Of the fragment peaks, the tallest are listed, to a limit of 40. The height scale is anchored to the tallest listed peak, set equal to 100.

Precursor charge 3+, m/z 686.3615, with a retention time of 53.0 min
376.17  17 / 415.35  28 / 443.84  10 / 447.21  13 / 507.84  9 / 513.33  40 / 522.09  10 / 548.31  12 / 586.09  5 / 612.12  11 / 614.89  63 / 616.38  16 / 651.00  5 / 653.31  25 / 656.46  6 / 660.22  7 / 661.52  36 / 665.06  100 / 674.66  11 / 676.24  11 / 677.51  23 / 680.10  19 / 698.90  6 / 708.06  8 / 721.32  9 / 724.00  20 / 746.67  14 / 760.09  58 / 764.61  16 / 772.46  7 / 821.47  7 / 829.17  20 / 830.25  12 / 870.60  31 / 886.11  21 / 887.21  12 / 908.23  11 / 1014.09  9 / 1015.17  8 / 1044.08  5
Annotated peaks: 829.17 y7, 415.35 y7++, 443.84 y8++ +G, 507.84 y9++ +Q, 614.89 b10++, 548.31 y10-H2O++, 513.33 b8-H2O++, 772.46 a5, 830.25 y7 isotope
Peptide call: [TMT6plex]-LTLDQGSVQGPPTETER - fairly confident, 90%
Calculated mass: 2056.0640 Da
Intensity explained: 27%
From protein: Gamma-tubulin complex component 2 (Tubgcp2, Q921G8)
Observed mass: 2056.063 Da

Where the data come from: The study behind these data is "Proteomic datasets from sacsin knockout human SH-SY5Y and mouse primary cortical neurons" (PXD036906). Source species: Mus musculus. Digestion: trypsin. Precursor fragmentation: CID. Fragment masses are of low resolution, good to about 0.5 m/z.